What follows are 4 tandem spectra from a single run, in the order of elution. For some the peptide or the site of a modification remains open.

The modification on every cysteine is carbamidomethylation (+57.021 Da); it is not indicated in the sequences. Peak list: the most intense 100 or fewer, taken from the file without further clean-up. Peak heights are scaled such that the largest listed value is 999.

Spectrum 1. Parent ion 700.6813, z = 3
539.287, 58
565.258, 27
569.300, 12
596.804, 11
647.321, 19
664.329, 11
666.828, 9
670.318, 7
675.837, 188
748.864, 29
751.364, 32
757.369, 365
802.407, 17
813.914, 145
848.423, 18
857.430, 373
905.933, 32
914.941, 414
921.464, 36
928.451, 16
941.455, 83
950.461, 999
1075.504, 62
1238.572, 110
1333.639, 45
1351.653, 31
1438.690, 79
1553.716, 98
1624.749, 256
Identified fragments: y10(2+) 539.287, y5 565.258, b6-18 569.300, y11(2+) 596.804, y12(2+) 647.321, y6 664.329, b13-17(2+) 666.828, y13(2+) 675.837, y14-17(2+) 748.864, y7 751.364, y14(2+) 757.369, y15(2+) 813.914, y16-18(2+) 848.423, y16(2+) 857.430, y17-18(2+) 905.933, y17(2+) 914.941, y9 921.464, y18-18(2+) 941.455, y18(2+) 950.461, y13-17 1333.639
Proposed peptides:
1. SLADSLYGTDRGLSVSSDTR - 0.99
Error: +4.3 ppm
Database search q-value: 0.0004
Source protein: Probable plastid-lipid-associated protein 1, chloroplastic (PAP1, O81439)
Position in protein: 97-116

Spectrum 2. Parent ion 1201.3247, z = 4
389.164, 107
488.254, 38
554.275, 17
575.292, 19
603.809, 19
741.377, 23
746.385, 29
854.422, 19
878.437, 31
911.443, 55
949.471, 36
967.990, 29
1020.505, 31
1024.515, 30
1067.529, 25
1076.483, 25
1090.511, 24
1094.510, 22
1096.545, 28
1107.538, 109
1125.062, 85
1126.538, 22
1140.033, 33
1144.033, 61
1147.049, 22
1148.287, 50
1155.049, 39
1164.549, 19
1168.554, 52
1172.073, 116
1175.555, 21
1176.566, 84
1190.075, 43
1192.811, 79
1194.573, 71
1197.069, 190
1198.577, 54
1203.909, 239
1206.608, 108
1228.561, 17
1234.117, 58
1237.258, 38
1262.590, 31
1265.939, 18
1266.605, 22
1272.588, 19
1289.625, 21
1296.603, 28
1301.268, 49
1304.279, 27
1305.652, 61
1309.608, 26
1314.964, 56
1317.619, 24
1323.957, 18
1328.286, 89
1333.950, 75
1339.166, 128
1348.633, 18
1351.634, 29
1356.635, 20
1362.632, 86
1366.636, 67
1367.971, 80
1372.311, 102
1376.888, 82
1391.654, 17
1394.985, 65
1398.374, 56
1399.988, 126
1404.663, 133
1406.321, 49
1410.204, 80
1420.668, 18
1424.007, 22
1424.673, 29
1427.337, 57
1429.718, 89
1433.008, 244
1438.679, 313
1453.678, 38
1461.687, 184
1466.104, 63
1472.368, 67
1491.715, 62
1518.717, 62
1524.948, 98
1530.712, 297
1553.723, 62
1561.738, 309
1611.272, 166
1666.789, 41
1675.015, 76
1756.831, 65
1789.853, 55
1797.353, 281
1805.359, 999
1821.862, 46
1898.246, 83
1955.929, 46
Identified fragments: nothing assigned
Proposed peptides: unassigned

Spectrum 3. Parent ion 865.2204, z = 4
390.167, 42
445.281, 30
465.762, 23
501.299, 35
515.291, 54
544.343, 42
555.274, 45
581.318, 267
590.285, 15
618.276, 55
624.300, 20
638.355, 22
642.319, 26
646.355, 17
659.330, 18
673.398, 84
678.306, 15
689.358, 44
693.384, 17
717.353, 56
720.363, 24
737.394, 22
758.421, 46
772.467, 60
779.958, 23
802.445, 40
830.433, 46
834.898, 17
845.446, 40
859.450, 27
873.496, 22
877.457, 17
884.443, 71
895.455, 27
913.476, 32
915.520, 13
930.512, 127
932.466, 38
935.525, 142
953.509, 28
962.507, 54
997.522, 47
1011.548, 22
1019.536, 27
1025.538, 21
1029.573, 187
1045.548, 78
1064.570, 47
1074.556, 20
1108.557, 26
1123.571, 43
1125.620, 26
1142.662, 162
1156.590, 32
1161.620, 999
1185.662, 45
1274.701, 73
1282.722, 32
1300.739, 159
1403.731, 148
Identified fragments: int(PEY) 390.167, y4 445.281, b8(2+) 465.762, b9(2+) 515.291, y5 544.343, y10(2+) 581.318, int(PQLTDS) 642.319, y6 673.398, y12-18(2+) 693.384, int(PEYVEV) 717.353, y7 772.467, y14(2+) 802.445, b7 873.496, b8-17 913.476, b8 930.512, y8 935.525, b18-18(2+) 962.507, b9-18 1011.548, b19-17(2+) 1019.536, b9 1029.573, y9 1064.570, b10-17 1125.620, b10 1142.662, y10 1161.620, y11 1274.701, b12-18 1282.722, b12 1300.739, y12 1403.731
Proposed peptides:
1. VQIKFEQGVIGTPQLTDSIEIPEYVEVLGQK - 0.99
Error: +3.8 ppm
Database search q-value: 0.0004

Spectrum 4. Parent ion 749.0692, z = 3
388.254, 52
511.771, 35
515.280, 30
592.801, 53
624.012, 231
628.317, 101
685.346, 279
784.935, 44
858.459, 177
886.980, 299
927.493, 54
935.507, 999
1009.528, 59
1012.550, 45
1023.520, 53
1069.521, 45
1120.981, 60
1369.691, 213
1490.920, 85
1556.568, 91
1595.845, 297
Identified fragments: y3 388.254, y13(2+) 784.935, y15(2+) 886.980, y16(2+) 935.507, y8 1012.550
Proposed peptides:
1. DLFPGFGRPFVYYANILQK - 0.90
Error: +5.6 ppm
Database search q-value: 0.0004

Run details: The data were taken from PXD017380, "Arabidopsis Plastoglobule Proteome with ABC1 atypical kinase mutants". The origin of the sample is Arabidopsis thaliana. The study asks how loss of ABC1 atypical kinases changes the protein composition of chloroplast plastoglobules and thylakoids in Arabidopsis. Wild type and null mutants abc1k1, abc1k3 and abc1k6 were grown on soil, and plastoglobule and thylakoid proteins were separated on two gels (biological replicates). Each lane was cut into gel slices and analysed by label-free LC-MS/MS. The sample was digested using trypsin. Instrument = Q Exactive.